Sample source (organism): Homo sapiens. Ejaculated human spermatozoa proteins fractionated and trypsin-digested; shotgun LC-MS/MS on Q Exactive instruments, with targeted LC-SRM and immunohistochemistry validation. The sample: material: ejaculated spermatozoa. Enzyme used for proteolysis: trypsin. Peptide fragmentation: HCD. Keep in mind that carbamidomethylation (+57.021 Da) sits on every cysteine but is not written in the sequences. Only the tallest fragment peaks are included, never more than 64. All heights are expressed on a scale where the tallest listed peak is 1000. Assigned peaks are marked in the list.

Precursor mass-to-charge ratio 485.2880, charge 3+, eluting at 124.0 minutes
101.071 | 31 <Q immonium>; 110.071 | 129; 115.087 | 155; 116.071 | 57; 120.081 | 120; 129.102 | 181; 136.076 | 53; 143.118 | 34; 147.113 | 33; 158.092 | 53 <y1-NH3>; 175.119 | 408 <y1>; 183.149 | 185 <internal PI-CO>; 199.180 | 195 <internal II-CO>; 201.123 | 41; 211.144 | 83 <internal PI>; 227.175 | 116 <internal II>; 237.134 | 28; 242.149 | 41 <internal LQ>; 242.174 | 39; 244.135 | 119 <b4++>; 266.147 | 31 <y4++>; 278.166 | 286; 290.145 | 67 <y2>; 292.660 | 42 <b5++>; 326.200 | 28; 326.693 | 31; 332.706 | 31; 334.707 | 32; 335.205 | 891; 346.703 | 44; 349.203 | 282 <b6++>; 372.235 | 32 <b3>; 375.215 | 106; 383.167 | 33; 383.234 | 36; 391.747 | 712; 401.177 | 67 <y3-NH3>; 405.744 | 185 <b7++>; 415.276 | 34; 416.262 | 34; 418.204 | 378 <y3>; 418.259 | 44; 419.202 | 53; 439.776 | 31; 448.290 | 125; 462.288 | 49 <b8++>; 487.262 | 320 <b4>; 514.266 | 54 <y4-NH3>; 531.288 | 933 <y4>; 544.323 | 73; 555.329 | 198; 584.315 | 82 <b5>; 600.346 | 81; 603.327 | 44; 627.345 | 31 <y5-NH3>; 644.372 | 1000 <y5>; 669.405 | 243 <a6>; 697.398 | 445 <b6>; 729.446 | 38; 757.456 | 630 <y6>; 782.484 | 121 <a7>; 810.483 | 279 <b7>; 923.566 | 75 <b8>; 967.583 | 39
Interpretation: SKRDPIIILQDR (99%)
Mods: none | Calculated mass: 1452.8413 Da | Precursor error: +0.6 ppm | Bond coverage: 9 of 11 | Organism: Homo sapiens | Precursor neutral mass: 1452.842 Da | Order not fixed by the main ion series: S1-R3